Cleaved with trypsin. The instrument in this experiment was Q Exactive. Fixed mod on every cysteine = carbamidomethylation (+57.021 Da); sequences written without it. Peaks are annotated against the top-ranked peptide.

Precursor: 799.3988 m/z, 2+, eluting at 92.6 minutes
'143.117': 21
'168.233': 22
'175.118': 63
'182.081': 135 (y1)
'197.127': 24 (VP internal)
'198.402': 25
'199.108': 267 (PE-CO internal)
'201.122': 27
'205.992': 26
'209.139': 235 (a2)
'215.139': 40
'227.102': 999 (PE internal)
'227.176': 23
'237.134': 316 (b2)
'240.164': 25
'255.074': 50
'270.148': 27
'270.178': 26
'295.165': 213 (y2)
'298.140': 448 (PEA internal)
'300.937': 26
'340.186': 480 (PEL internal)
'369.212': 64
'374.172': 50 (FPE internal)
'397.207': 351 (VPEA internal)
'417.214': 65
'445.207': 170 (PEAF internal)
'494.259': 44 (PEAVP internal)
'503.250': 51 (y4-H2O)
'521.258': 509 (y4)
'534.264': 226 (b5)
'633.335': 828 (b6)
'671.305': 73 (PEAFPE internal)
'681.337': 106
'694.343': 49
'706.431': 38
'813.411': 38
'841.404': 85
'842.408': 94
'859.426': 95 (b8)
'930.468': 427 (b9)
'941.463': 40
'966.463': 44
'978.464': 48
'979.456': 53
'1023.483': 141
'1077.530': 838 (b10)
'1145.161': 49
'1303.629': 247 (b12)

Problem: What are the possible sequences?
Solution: HVPEAVPEAFPELY (99%)

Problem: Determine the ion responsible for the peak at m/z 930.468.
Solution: m/z 930.468 is identified as b9, representing the first 9 residues (HVPEAVPEA), charge 1+.

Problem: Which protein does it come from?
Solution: Laminin subunit alpha-5 (LAMA5, O15230), residues 1680 to 1693.

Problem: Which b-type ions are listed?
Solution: b2, b5, b6, b8, b9, b10 and b12.

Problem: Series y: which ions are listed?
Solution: y1, y2 and y4.